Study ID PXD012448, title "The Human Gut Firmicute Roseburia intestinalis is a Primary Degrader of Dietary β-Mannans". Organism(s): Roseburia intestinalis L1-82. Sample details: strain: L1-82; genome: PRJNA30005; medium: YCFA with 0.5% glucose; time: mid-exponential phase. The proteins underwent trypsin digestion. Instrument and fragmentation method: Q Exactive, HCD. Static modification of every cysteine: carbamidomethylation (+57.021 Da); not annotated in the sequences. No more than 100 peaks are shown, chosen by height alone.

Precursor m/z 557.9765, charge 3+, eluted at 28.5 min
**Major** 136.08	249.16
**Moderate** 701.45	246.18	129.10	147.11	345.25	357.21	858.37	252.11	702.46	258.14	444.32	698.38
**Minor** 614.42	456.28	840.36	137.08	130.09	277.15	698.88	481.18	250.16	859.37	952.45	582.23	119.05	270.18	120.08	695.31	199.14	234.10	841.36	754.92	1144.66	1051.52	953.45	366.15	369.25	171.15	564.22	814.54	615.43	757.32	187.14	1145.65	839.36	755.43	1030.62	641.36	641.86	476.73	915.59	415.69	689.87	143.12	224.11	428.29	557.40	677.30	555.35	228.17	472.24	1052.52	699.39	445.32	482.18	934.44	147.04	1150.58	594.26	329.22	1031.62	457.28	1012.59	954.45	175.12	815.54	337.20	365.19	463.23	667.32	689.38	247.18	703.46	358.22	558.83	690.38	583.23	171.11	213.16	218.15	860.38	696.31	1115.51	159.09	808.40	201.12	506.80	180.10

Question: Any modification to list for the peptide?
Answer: No, none to report.

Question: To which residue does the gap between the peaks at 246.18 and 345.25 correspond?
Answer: A gap of 99.07 fits valine (V), residue mass 99.07.

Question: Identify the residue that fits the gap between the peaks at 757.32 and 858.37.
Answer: They sit 101.05 apart, and that matches threonine (T) (residue mass 101.05).

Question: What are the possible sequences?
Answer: YLGGHNDTISGIVVVK (confidence 0.99)

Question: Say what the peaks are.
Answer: 129.10 [y1-H2O]; 130.09 [y1-NH3]; 136.08 [immonium Y]; 137.08 [immonium Y M+1]; 143.12 [internal-LG-CO]; 147.11 [y1]; 171.11 [internal-LG]; 171.15 [internal-VV-CO]; 199.14 [internal-VV]; 201.12 [internal-IS]; 213.16 [internal-IV]; 224.11 [internal-HN-CO]; 228.17 [y2-H2O]; 246.18 [y2]; 247.18 [y2 M+1]; 249.16 [a2]; 250.16 [a2 M+1]; 252.11 [internal-HN]; 258.14 [internal-ISG]; 270.18 [internal-GIV]; 277.15 [b2]; 345.25 [y3]; 357.21 [internal-SGIV]; 358.22 [internal-SGIV M+1]; 365.19 [internal-LGGH]; 366.15 [internal-GGHN]; 369.25 [internal-GIVV]; 444.32 [y4]; 445.32 [y4 M+1]; 614.42 [y6]; 615.43 [y6 M+1]; 641.36 [y12++]; 641.86 [y12++ M+1]; 689.38 [y14-H2O++]; 689.87 [y14-NH3++]; 690.38 [y14-NH3++ M+1]; 698.38 [y14++]; 698.88 [y14++ M+1]; 699.39 [y14++ M+2]; 701.45 [y7]; 702.46 [y7 M+1]; 703.46 [y7 M+2]; 754.92 [y15++]; 755.43 [y15++ M+1]; 757.32 [b7]; 814.54 [y8]; 815.54 [y8 M+1]; 840.36 [b8-H2O]; 841.36 [b8-H2O M+1]; 858.37 [b8]; 859.37 [b8 M+1]; 860.38 [b8 M+2]; 915.59 [y9]; 1030.62 [y10]; 1031.62 [y10 M+1]; 1115.51 [b11]; 1144.66 [y11]; 1145.65 [y11 M+1]